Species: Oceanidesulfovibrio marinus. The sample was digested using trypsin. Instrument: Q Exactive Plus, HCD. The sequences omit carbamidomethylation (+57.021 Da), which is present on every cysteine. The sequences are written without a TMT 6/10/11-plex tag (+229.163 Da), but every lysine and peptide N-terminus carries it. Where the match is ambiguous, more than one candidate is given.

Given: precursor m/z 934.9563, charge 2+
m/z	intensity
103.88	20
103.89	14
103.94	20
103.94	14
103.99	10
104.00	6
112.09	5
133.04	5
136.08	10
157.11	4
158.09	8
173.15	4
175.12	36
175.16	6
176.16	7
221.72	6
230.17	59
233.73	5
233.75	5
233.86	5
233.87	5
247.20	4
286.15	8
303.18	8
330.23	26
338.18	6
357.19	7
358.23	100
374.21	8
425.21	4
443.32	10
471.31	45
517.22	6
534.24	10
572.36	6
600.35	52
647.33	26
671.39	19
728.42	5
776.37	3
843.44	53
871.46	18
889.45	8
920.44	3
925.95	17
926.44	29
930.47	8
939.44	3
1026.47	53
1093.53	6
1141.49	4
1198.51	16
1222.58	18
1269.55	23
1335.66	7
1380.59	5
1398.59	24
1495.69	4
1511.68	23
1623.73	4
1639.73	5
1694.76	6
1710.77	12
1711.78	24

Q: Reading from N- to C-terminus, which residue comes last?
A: Arginine [R].

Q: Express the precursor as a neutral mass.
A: It is 1867.898 Da, since (m/z − 1.00728) × 2 gives that value.

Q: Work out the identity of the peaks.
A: 112.09 is immonium R-NH3, 133.04 is immonium C(cam), 136.08 is immonium Y, 157.11 is y(1)-H2O, 158.09 is y(1)-NH3, 175.12 is y(1), 230.17 is cleaved tag, 286.15 is y(3)-NH3, 303.18 is y(3), 330.23 is a(1), 357.19 is y(4)-NH3, 358.23 is b(1), 374.21 is y(4), 443.32 is a(2), 471.31 is b(2), 517.22 is y(5)-NH3, 534.24 is y(5), 572.36 is a(3), 600.35 is b(3), 647.33 is y(6), 671.39 is b(4), 728.42 is b(5), 776.37 is y(7), 843.44 is b(6), 925.95 is precursor-H2O++, 926.44 is precursor-NH3++, 930.47 is b(7), 939.44 is y(8), 1026.47 is y(9), 1093.53 is b(8), 1141.49 is y(10), 1198.51 is y(11), 1222.58 is b(9), 1269.55 is y(12), 1335.66 is b(10), 1380.59 is y(13)-H2O, 1398.59 is y(13), 1495.69 is b(11), 1511.68 is y(14)

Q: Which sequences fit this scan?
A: QIEAGDSYELCAGAR (confident)

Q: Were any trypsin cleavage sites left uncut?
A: No.

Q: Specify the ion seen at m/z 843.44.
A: The peak at m/z 843.44 is assigned to b(6), which represents the first 6 residues (QIEAGD), charge 1+.